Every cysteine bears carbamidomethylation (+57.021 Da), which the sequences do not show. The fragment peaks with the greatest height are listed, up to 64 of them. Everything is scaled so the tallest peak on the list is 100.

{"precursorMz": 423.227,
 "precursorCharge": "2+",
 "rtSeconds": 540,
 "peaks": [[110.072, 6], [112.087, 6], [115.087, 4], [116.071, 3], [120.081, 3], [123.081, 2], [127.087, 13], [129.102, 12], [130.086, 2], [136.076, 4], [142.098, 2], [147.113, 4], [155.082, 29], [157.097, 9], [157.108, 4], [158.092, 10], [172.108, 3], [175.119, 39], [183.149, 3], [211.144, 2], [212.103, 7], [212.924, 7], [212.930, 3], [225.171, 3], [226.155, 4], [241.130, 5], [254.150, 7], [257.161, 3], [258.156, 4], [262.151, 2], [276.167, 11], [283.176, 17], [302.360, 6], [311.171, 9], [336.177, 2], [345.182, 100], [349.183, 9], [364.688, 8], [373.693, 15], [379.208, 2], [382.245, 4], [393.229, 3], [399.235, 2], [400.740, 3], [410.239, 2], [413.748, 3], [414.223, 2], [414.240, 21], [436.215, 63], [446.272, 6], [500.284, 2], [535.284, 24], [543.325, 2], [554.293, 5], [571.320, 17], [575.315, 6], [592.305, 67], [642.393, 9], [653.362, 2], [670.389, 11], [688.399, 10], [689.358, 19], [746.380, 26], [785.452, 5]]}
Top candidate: VGPGVSSSR - 0.99
Modifications: none
Calculated mass: 844.4403 Da
Explained intensity: 73%
Cleavages seen: 8 of 8
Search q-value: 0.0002
Neutral mass: 844.439 Da
Order taken from the database: none
Fragment assignments:
* 175.119 = y1
* 262.151 = y2
* 349.183 = y3
* 436.215 = y4
* 535.284 = y5
* 592.305 = y6
* 689.358 = y7
* 345.182 = y7(2+)
* 746.380 = y8
* 373.693 = y8(2+)
* 157.097 = b2
* 254.150 = b3
* 311.171 = b4
* 410.239 = b5
* 157.108 = y1-18
* 158.092 = y1-17
* 336.177 = y7-18(2+)
* 364.688 = y8-18(2+)
* 129.102 = a2
* 226.155 = a3
* 283.176 = a4
* 382.245 = a5
* 414.223 = p-18(2+)
* 127.087 = internal GP-28
* 155.082 = internal GP
* 212.103 = internal GPG
* 112.087 = Imm-R-17

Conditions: The specimen is from Legionella pneumophila. The protease here was trypsin. Recorded with HCD fragmentation (instrument: Q Exactive).